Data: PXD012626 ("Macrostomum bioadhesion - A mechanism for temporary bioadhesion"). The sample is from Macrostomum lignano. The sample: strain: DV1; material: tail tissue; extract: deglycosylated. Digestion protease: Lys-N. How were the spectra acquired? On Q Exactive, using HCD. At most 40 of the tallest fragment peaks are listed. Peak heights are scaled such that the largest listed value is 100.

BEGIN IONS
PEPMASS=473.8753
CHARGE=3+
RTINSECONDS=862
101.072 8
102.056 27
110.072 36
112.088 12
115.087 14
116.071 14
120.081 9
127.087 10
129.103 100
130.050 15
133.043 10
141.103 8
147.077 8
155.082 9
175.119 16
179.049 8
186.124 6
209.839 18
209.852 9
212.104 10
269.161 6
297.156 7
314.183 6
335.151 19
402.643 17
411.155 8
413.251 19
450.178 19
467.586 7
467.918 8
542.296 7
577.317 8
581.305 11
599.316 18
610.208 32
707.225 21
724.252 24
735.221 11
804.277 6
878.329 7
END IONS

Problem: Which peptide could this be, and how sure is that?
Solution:
- KANVEGPNC(+57.02)DRC(+57.02), very high, 99%

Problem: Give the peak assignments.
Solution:
102.056: imm(E)
112.088: imm(R-17)
133.043: imm(C(cam))
179.049: y1
297.156: b3-17
314.183: b3
335.151: y2
402.643: y6-17^2
411.155: y6^2
413.251: b4
450.178: y3
542.296: b5
581.305: b6-18
599.316: b6
610.208: y4
707.225: y5-17
724.252: y5
804.277: y6-17
878.329: y7

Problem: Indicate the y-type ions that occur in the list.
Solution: y1, y2, y3, y4, y5, y6 and y7.

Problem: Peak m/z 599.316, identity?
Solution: The peak at m/z 599.316 is the ion b6, which here means the first 6 residues (KANVEG), charge 1+.

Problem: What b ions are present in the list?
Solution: b3, b4, b5 and b6.

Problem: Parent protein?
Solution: Receptor protein-tyrosine kinase (BOX15_Mlig024543g2, A0A267FXJ2), residues 142 to 153; the same sequence is also encoded elsewhere (other genes: 7).